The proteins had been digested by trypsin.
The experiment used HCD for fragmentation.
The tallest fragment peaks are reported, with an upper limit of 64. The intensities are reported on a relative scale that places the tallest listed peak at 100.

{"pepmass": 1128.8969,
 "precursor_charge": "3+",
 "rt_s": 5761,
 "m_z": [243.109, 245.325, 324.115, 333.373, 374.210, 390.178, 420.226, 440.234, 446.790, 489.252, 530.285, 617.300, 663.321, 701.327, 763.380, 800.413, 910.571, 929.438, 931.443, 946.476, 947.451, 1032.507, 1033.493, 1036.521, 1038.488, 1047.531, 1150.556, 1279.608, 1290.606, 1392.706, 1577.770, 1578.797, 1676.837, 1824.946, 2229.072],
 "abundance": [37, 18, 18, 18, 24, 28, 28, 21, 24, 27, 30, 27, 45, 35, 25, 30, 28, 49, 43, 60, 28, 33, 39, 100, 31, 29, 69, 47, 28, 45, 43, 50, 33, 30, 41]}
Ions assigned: y3 +C[+57.0215]IK at 420.23 | y5 +DQ at 663.32 | y8 +PYL at 1036.52 | y9 +N at 1150.56 | y10 +E at 1279.61 | y11 +I at 1392.71 | y13 +NA at 1577.77 | y14 +V at 1676.84 | y17²⁺ +NQF at 1033.49 | y18 +Y at 2229.07 | b8 at 946.48 | b8-NH3 at 929.44 | internal QN at 243.11 | internal PLY at 374.21 | internal QNF at 390.18 | internal PYLDQ at 617.30 | internal PLYNQF at 763.38
Leading candidate: VSIEQNFQPLYNQFVNAIENPYLDQC[+57.0215]IK
Conf.: 90%
Calculated monoisotopic mass: 3383.6496 Da
Error: +5.7 ppm
Share of listed intensity explained: 59%
Backbone bonds with an ion: 11 of 27
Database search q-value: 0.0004